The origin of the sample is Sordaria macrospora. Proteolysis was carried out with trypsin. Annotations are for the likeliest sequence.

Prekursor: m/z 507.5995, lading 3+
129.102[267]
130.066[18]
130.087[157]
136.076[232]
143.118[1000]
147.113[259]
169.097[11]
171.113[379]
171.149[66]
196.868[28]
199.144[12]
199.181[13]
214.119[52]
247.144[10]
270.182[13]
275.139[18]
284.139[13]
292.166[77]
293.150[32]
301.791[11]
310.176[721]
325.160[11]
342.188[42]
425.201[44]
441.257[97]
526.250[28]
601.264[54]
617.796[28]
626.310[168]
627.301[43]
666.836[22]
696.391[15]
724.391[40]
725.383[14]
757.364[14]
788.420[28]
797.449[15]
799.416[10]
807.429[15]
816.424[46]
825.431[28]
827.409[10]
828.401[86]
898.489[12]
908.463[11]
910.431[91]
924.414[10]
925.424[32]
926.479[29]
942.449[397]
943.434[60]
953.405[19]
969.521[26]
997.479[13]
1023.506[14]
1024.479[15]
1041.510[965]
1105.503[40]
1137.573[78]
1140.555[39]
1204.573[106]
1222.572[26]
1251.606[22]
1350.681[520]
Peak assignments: 129.102 is y1-H2O; 130.087 is y1-NH3; 136.076 is Y immonium; 143.118 is a2; 147.113 is y1; 171.113 is b2; 171.149 is internal-VV-CO; 199.144 is internal-VV; 214.119 is internal-VN; 270.182 is b3; 284.139 is internal-PW; 292.166 is y2-H2O; 293.150 is y2-NH3; 310.176 is y2; 342.188 is internal-NAR; 425.201 is y3; 441.257 is internal-VNAR; 526.250 is y4; 601.264 is internal-PWTTD; 617.796 is y10-NH3++; 626.310 is y10++; 627.301 is y5; 666.836 is y11-H2O++; 725.383 is y12++; 910.431 is y7; 1137.573 is y9; 1251.606 is y10; 1350.681 is y11
Shortlist:
1) AVVNARPWTTDYK (prob. 99%)
Modifications: none | Bonds covered: 10 of 12 | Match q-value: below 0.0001